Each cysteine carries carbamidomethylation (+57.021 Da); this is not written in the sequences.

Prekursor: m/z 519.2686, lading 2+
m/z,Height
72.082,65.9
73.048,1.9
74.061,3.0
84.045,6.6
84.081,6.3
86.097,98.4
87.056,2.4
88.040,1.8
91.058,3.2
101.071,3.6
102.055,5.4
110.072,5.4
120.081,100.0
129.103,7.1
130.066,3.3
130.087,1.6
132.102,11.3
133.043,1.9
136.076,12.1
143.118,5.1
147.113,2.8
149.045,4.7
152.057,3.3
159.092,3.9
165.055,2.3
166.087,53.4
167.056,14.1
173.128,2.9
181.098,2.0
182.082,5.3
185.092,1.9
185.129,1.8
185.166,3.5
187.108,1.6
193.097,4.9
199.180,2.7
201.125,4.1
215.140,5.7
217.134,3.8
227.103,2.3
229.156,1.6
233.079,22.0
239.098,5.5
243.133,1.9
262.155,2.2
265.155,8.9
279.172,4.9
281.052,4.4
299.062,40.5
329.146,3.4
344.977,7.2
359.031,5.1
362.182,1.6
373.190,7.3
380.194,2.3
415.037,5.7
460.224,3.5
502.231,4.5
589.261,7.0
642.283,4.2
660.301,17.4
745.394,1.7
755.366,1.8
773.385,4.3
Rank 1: SPFQEAIVF [0.98]
Modifications: none; Formula: C50H72N10O14; Theoretical neutral mass: 1036.5229 Da; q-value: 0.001; Protein's organism: Mus musculus; Termini: one end was not made by the enzyme; Order not shown by the fragments: S1-P2, F3-Q4
Assignments:
166.09 → y_1+
265.16 → y_2+
185.09 → b_2+
460.22 → b_4+
589.26 → b_5+
660.30 → b_6+
773.39 → b_7+
642.28 → b_6-H2O+
745.39 → a_7+
185.13 → internal-AI
329.15 → internal-QEA
373.19 → internal-PFQ
502.23 → internal-PFQE
72.08 → immonium V
84.05 → immonium E-H2O
86.10 → immonium L/I
101.07 → immonium Q
102.06 → immonium E
120.08 → immonium F

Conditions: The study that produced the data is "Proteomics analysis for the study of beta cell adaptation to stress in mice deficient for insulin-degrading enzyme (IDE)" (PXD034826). The sample originates from Mus musculus. Conditions of this sample: strain: NOD; material: pancreatic islets. Enzymatic digestion was performed using trypsin. Run on timsTOF. The peak lists were processed by MaxQuant, which moves fragments of known charge to their 1+ m/z.